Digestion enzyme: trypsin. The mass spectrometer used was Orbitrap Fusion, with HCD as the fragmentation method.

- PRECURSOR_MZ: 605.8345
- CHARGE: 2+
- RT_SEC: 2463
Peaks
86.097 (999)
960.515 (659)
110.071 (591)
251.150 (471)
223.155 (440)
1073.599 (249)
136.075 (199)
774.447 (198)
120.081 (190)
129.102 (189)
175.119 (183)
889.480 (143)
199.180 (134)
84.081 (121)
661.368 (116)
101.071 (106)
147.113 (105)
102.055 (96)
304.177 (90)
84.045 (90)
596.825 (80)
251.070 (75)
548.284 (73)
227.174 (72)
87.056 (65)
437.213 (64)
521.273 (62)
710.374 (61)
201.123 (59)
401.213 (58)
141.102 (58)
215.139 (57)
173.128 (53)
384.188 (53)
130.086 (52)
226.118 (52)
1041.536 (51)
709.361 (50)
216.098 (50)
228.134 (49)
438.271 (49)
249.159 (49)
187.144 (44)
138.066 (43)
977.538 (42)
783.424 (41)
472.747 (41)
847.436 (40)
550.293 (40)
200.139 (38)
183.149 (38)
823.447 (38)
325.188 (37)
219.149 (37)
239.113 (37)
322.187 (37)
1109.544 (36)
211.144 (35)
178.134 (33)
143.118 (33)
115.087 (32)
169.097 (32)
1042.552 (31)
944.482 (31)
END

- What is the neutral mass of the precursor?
  The calculation (m/z − 1.00728) × 2 returns 1209.654 Da.

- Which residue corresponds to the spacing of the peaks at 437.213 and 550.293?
  Measured gap 113.080 versus residue mass 113.084: a match to leucine or isoleucine (L/I).

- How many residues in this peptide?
  It contains 10 residues.

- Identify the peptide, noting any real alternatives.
  HLADIIFPER
Certainty: almost certain, 99%

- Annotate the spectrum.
  y1 175.119
y3 401.213
y4 548.284
y5 661.368
y6 774.447
y7 889.480
y8 960.515
y9 1073.599
b2 251.150
b3 322.187
b4 437.213
b5 550.293
y3-NH3 384.188
b3-H2O 304.177
a2 223.155
precursor-H2O 2+ 596.825
internal-II-CO 199.180
internal-II 227.174
Imm-E-H2O 84.045
Imm-L/I 86.097
Imm-E 102.055
Imm-H 110.071
Imm-F 120.081

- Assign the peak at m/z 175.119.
  At m/z 175.119: y1, corresponding to the last residue (R), charge 1+.

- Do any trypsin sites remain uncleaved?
  Zero.

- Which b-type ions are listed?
  b2, b3, b4 and b5.